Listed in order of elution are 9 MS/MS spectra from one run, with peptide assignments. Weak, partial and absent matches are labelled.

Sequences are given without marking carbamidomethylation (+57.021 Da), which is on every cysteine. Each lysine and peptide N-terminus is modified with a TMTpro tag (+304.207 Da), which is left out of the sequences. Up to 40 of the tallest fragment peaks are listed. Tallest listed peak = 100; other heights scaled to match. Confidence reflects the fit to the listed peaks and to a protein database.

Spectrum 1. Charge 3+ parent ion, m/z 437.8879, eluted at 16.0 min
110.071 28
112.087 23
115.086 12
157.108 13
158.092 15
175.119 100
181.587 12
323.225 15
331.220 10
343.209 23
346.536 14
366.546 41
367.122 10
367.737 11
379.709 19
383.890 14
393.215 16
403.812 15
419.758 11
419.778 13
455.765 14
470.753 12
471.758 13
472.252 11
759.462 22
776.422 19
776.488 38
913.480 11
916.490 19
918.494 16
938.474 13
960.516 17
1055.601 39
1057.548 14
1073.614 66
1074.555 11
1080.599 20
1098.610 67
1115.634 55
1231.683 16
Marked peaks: 175.12 = y1, 331.22 = y2, 157.11 = y1-H2O, 158.09 = y1-NH3, 112.09 = imm(R-NH3)
Best match: S[Phospho]PGGPGGSRR - less likely; alternatively SPGGPGGS[Phospho]RR - less likely
Neutral mass: 1310.642 Da

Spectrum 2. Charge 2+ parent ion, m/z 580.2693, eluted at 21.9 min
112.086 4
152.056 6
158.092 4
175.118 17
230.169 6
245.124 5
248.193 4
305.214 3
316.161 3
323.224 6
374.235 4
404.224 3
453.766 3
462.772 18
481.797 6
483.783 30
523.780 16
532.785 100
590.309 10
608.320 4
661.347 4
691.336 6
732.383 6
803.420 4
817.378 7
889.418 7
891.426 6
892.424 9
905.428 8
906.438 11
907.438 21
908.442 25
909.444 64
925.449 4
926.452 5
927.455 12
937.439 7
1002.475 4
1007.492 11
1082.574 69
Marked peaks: no ion series assigned
Best match: none found
Neutral mass: 1158.524 Da

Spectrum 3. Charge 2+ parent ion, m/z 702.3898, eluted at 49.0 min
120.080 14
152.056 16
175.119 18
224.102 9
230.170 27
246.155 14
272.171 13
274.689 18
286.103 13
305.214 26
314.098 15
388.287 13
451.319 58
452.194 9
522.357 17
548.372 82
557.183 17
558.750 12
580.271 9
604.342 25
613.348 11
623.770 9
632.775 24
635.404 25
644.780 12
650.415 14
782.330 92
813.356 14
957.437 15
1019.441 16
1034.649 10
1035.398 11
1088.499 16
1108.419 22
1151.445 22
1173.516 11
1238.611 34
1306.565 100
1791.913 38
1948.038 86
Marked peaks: no ion series assigned
Best match: unknown
Neutral mass: 1402.765 Da

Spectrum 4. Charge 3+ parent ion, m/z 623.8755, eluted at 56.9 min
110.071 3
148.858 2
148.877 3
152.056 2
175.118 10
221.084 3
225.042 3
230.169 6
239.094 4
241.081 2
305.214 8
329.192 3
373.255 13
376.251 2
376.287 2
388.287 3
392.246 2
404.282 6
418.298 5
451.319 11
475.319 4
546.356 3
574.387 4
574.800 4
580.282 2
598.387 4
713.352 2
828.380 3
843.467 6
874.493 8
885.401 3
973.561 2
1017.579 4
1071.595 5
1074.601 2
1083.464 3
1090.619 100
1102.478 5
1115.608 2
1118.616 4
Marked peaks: no ion series assigned
Best match: no reliable match
Neutral mass: 1868.605 Da
Some peaks fit a peptide that may have been co-isolated: VAVQGDVVR (2+), giving 175.12 = y1, 373.26 = y3, 475.32 = b2, 574.39 = b3, 843.47 = y8, 874.49 = b6, 973.56 = b7

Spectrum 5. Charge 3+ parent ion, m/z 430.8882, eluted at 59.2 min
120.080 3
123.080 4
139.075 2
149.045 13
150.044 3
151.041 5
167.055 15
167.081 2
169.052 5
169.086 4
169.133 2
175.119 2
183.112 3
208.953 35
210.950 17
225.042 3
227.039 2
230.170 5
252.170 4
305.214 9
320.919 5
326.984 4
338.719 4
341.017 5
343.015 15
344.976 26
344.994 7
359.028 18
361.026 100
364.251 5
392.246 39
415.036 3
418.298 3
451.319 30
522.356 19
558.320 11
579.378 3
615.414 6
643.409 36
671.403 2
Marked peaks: no ion series assigned
Best match: none found
Neutral mass: 1289.643 Da

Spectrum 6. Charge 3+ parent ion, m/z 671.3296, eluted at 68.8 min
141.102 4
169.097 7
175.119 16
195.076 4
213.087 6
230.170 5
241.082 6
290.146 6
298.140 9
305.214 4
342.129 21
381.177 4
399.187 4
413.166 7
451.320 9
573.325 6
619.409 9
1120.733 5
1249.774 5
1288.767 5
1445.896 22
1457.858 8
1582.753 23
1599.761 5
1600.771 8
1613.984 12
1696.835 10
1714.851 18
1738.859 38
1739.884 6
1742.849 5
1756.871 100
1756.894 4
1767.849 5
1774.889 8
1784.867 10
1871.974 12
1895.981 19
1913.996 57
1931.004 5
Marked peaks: no ion series assigned
Best match: unknown
Neutral mass: 2010.967 Da

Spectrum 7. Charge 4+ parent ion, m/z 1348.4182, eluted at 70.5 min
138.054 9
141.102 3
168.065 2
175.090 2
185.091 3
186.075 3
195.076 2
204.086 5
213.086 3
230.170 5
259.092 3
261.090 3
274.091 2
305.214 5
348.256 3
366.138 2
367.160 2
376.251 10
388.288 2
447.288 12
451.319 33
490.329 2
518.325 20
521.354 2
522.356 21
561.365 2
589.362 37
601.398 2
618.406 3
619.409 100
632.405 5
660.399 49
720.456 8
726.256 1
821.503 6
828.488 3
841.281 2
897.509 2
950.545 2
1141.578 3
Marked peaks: no ion series assigned
Best match: no reliable match
Neutral mass: 5389.644 Da

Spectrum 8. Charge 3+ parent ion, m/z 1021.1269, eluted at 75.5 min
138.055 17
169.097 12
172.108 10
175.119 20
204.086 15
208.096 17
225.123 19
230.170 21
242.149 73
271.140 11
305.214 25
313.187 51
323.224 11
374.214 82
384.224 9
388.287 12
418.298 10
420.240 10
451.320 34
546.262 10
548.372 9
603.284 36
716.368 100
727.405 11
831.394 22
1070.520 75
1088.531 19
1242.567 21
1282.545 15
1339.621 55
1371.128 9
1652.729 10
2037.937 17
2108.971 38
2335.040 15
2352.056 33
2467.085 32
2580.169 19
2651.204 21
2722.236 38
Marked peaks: no ion series assigned
Best match: no reliable match
Neutral mass: 3060.359 Da

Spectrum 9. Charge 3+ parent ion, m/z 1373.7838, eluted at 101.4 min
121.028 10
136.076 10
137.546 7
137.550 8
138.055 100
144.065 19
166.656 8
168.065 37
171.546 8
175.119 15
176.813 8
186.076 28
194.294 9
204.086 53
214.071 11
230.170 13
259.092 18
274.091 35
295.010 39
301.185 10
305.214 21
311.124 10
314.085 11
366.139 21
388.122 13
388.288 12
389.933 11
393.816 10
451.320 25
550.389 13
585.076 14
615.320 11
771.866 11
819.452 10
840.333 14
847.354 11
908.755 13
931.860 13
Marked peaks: no ion series assigned
Best match: not identified
Neutral mass: 4118.330 Da

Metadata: This sample is of Mus musculus origin. The sample: material: chondrocytes; extract: phosphopeptide enriched (Fe-NTA); fraction: 12. For digestion, trypsin was used. Acquisition was done on Orbitrap Fusion Lumos.